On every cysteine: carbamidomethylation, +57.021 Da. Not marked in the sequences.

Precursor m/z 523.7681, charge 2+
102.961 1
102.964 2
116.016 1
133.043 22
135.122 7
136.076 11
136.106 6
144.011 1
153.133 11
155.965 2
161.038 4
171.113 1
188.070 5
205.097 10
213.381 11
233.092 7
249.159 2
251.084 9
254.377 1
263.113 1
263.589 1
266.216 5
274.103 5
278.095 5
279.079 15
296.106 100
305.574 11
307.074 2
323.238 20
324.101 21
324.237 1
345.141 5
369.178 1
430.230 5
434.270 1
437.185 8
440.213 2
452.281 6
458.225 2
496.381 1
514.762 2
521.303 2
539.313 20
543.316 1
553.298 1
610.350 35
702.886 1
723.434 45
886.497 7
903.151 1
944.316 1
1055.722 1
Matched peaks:
  133.043 a1
  135.122 y1-H2O
  136.076 Y immonium
  136.106 y1-NH3
  153.133 y1
  171.113 GL internal
  266.216 y2
  274.103 SEG internal
  296.106 a2
  323.238 y3
  324.101 b2
  324.237 y3 M+1
  345.141 ASEG internal
  434.270 y4-H2O
  437.185 b3
  452.281 y4
  514.762 precursor-H2O++
  521.303 y5-H2O
  539.313 y5
  610.350 y6
  723.434 y7
  886.497 y8
Candidate peptides:
#1 CYLASEGLK(+6.02) (99%)
Molecular formula: C39[13C]6H73N11O15S | Calculated monoisotopic mass: 1045.5210 Da | Mass error: +0.7 ppm | Matched intensity: 76% | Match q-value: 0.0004 | Protein match: C-type lectin domain family 3 member A (Clec3a, Q9EPW4) | Location: 78-86 | Organism: Mus musculus | Precursor neutral mass: 1045.522 Da

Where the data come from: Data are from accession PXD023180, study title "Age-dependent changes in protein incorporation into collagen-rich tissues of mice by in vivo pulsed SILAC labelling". Sample species: Mus musculus. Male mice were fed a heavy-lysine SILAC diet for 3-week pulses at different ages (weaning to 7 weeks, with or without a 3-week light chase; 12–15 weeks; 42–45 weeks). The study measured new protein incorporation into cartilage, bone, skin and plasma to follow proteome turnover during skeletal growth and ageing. Sample conditions: treatment: pulsed SILAC heavy lysine diet. The sample was digested using trypsin. Tandem mass spectra were obtained by HCD.